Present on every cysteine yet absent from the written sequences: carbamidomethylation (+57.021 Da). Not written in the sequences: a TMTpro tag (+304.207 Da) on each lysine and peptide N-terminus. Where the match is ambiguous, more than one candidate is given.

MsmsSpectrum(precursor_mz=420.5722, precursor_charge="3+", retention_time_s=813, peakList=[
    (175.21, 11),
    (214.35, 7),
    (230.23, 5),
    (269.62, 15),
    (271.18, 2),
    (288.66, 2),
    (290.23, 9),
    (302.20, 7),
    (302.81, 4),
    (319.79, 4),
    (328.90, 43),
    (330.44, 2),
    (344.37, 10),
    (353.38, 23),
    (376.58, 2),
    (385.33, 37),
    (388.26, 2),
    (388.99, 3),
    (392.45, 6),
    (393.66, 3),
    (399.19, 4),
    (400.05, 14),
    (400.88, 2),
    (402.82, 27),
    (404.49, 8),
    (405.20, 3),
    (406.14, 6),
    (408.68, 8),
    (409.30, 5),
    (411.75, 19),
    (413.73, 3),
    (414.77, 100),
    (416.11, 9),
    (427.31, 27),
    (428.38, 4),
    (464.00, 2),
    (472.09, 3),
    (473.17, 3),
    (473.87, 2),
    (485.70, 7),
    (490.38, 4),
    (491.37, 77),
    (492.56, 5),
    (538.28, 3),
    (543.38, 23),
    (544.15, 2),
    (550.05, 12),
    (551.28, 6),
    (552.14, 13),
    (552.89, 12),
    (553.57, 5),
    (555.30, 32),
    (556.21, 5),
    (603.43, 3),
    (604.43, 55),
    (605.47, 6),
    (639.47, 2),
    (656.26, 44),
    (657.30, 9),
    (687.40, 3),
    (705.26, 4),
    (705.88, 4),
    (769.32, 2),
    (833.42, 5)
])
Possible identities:
1. SVITQHDR - near certain, 99%
Modifications: only the fixed ones
Elemental formula: C47[13C]7H91N15[15N]2O17
Backbone bonds with an ion: 6 of 7
Protein's organism: Homo sapiens
Neutral mass: 1258.695 Da
Fragment ions:
* 175.21 = y1
* 290.23 = y2
* 328.90 = y5^2
* 344.37 = b4-18^2
* 353.38 = b4^2
* 385.33 = y6^2
* 414.77 = precursor-18^3
* 427.31 = y3
* 428.38 = y3+i
* 491.37 = b2
* 492.56 = b2+i
* 543.38 = b7^2
* 555.30 = y4
* 556.21 = y4+i
* 604.43 = b3
* 605.47 = b3+i
* 656.26 = y5
* 657.30 = y5+i

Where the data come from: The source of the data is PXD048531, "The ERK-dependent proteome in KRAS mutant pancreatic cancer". Origin (species): Homo sapiens. The sample: material: cultured cells; health: pancreatic ductal adenocarcinoma (KRAS mutant); extract: total peptides (global proteome); multiplexed conditions: SCH772984 1 uM vs vehicle (DMSO), 1 h and 24 h; fraction: 15. The peptides come from proteins digested with trypsin. The peptide ions were fragmented by CID; the mass spectrometer was Orbitrap Fusion Lumos. Fragment m/z values are accurate only to about 0.5.